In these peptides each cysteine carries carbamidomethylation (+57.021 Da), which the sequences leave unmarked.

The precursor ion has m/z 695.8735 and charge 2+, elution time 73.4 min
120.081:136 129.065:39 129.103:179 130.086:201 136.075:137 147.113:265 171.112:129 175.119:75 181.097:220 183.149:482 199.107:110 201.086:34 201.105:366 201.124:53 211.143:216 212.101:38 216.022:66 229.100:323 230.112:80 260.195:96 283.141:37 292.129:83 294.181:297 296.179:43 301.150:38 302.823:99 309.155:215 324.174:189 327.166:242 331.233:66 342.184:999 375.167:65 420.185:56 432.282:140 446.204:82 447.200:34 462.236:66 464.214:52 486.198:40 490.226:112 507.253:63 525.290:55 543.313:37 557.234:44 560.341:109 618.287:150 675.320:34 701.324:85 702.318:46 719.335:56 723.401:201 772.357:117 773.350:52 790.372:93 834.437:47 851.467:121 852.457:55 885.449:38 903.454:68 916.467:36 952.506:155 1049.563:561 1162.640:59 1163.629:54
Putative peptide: MPLPTQYQTAIK
Match confidence: 0.99
Next best: none
Mods: none
Monoisotopic mass: 1389.7326 Da
Mass error: -0.1 ppm
Explained intensity: 78%
Backbone bonds with an ion: 10 of 11
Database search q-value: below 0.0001
Source protein: RNA polymerase-associated protein RapA (rapA, B4F2H6)
Location: 437-448
Taxon: Proteus mirabilis
Measured neutral mass: 1389.732 Da
Order taken from the database: M1-P2
What each peak is:
  342.184 b(3)
  1049.563 y(9)
  183.149 internal-PL-28
  201.105 a(2)
  229.100 b(2)
  147.113 y(1)
  327.166 internal-PTQ
  181.097 internal-PT-18
  211.143 internal-PL
  309.155 internal-PTQ-18
  723.401 y(6)
  130.086 y(1)-17
  324.174 b(3)-18
  129.103 y(1)-18
  952.506 y(8)
  618.287 internal-PTQYQ
  432.282 y(4)
  136.075 Y immonium
  171.112 internal-PT-28
  851.467 y(7)
  490.226 internal-PTQY
  199.107 internal-PT
  560.341 y(5)
  260.195 y(2)
  292.129 internal-QY
  230.112 internal-TQ
  331.233 y(3)
  1162.640 y(10)
  719.335 internal-PTQYQT
  420.185 internal-QYQ
  525.290 y(9)^2
  464.214 internal-YQTA
  834.437 y(7)-17
  301.150 internal-QTA
  212.101 internal-TQ-18
  283.141 internal-QTA-18
  543.313 y(5)-17

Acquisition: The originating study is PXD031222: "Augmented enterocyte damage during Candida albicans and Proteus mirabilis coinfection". The study covers Candida albicans and Proteus mirabilis HI4320. Recorded for this sample: strain: HI4320; medium: KBM cell culture medium; treatment: none (unconditioned medium); time: 5 h. Enzyme: trypsin. What were the spectra measured on? Q Exactive HF.